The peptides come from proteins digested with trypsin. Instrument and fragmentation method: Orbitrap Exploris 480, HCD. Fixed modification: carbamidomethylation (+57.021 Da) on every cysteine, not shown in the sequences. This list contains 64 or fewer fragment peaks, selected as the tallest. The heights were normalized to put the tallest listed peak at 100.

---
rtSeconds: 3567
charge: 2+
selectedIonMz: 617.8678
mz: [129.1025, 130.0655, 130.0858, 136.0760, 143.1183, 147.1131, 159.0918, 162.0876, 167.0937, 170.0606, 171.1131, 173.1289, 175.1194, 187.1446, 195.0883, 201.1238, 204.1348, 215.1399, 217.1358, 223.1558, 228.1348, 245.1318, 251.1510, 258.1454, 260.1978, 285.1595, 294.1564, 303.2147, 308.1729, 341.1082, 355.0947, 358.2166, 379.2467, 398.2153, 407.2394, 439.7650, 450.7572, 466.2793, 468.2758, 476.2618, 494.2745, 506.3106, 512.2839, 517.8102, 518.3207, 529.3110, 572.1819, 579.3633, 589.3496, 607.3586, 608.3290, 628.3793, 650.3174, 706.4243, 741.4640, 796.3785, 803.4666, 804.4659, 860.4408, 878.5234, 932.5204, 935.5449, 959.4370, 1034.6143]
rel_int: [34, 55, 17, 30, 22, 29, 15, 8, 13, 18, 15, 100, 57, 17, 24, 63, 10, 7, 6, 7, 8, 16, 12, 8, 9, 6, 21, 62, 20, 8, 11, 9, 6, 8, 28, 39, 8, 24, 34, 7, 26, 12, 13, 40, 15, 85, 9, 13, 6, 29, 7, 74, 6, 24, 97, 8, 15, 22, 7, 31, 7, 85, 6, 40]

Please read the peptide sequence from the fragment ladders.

The precursor appears at m/z 617.8678 with charge 2+; its neutral mass is 1233.721 Da.

y ions, from the C-terminus, starting at water plus a proton (19.018):
y1 175.1194: +156.1016 = R
y2 303.2147: +128.0953 = K
y4 529.3110: +226.0963 = perhaps E + P (order unknown)
y5 628.3793: +99.0683 = V
y6 741.4640: +113.0847 = L/I
y7 878.5234: +137.0594 = H
y8 935.5449: +57.0215 = G
y9 1034.6143: +99.0694 = V
Between the last y ion and the whole peptide (MH+): 200.11 = perhaps L/I + S, or T + V (order unknown)

b series, read from the N-terminus, beginning at a proton (1.007):
b2 201.1238: +200.1165 = perhaps L/I + S, or T + V (order unknown)
b(n) 494.2745: +293.1507 = perhaps H + R (order unknown)
b(n) 607.3586: +113.0841 = L/I
b(n) 706.4243: +99.0657 = V
b(n) 932.5204: +226.0961 = perhaps E + P (order unknown)
Delta (MH+ - H2O - last b): 284.20 = perhaps K + R (order unknown)

Result: [200.1165]VGHLV[226.0961]KR, incomplete where a mass is shown. Each L may be isoleucine.

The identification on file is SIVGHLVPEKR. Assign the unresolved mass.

SI accounts for the 200.1165 gap (calc. 200.116).
PE accounts for the 226.0961 gap (calc. 226.095).
Its calculated mass is 1233.719 Da, and the precursor gives 1233.721.

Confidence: 0.99
Assignments: [(173.1289, "a2"), (741.4640, "y6"), (529.3110, "y4"), (935.5449, "y8"), (628.3793, "y5"), (201.1238, "b2"), (303.2147, "y2"), (175.1194, "y1"), (517.8102, "y9²⁺"), (1034.6143, "y9"), (439.7650, "y7²⁺"), (468.2758, "y8²⁺"), (878.5234, "y7"), (607.3586, "b6"), (407.2394, "int IVGH"), (494.2745, "b5"), (195.0883, "int GH"), (466.2793, "a5"), (706.4243, "b7"), (294.1564, "int VGH"), (308.1729, "int GHL"), (167.0937, "int GH-CO"), (579.3633, "a6"), (512.2839, "y4-NH3"), (251.1510, "int HL"), (258.1454, "int EK"), (932.5204, "b9"), (223.1558, "int HL-CO"), (476.2618, "b5-H2O"), (589.3496, "b6-H2O")]